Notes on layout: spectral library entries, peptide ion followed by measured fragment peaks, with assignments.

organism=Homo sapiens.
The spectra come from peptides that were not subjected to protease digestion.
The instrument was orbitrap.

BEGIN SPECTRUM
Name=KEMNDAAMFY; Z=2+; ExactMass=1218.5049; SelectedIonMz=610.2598
120.081 1.00 imm F
1218.621 0.34
136.076 0.28 imm Y
760.329 0.23 b7+
188.071 0.18
182.081 0.18 y1+
129.102 0.17
110.071 0.17
184.073 0.17
165.055 0.12
1147.587 0.11
329.149 0.10 y2+
1003.533 0.10
159.092 0.10
265.164 0.09
355.070 0.09
689.293 0.08 b6+
189.087 0.07
618.255 0.06 b5+
205.097 0.05
217.082 0.05
891.371 0.05 b8+
251.122 0.05
405.154 0.04
503.192 0.04
259.122 0.04
815.373 0.04
115.087 0.04
285.010 0.04
732.335 0.04 a7+
1179.584 0.04
171.113 0.03
227.027 0.03
113.060 0.03
432.154 0.03 internal-MNDA
143.118 0.03
864.474 0.03
372.151 0.03 b7-NH3++
240.135 0.03 b2-H2O+
742.319 0.03 b7-H2O+
973.505 0.03
201.124 0.03
727.414 0.03
798.347 0.03
912.432 0.03
147.114 0.03
126.055 0.02
389.186 0.02 b3+
803.363 0.02
743.305 0.02 b7-NH3+
486.165 0.02
301.115 0.02 b5-NH3++
316.129 0.02
267.109 0.02
175.119 0.02
503.227 0.02 b4+
258.146 0.02 b2+
671.282 0.02 b6-H2O+
361.118 0.02 internal-MND
299.062 0.02
479.765 0.02
258.109 0.02 internal-DAA
239.095 0.02
227.037 0.02
END SPECTRUM
Estimated probability: 0.99